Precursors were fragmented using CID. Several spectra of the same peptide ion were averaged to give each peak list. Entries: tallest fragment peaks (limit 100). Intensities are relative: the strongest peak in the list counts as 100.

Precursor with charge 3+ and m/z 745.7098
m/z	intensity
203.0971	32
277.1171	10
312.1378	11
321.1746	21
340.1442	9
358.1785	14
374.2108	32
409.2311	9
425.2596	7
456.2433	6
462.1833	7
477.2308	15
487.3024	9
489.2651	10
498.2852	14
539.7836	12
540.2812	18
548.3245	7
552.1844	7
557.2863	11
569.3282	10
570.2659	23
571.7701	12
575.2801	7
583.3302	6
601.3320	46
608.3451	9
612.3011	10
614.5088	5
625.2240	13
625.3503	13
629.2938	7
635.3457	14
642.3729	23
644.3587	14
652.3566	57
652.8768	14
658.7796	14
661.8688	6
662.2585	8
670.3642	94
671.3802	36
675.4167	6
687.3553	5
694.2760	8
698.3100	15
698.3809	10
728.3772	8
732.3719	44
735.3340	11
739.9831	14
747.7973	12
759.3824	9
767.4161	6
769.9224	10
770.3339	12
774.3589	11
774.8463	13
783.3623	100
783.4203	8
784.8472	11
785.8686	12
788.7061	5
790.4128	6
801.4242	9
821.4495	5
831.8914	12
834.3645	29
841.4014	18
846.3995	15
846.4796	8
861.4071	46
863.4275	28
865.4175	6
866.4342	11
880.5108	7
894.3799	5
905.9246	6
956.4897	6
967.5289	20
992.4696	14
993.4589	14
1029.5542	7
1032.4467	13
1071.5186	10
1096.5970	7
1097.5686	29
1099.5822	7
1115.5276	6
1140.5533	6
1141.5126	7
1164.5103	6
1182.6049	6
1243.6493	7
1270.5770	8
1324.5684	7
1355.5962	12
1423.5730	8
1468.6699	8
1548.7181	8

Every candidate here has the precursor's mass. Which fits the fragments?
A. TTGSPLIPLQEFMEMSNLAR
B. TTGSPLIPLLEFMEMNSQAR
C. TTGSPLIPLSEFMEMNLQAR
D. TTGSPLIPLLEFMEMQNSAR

Candidate C, TTGSPLIPLSEFMEMNLQAR. Matched b and y ions per candidate: 8 for A, 10 for B, 18 for C and 9 for D.

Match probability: 0.99
Fragment annotation: b2 at 203.0971, int. EF at 277.1171, y6-NH3 2+ at 358.1785, y3 at 374.2108, int. LSEF at 477.2308, y4 at 487.3024, b6 at 557.2863, y9 2+ at 570.2659, y5 at 601.3320, a7 at 642.3729, b7-H2O at 652.3566, b7 at 670.3642, y6 at 732.3719, b8 at 767.4161, y13-H2O 2+ at 774.3589, y13-NH3 2+ at 774.8463, y13 2+ at 783.3623, y7 at 861.4071, b9 at 880.5108, b10 at 967.5289, y8 at 992.4696, y8 isotope at 993.4589, b11 at 1096.5970, b12 at 1243.6493, y11 at 1355.5962, y12 at 1468.6699, y13-NH3 at 1548.7181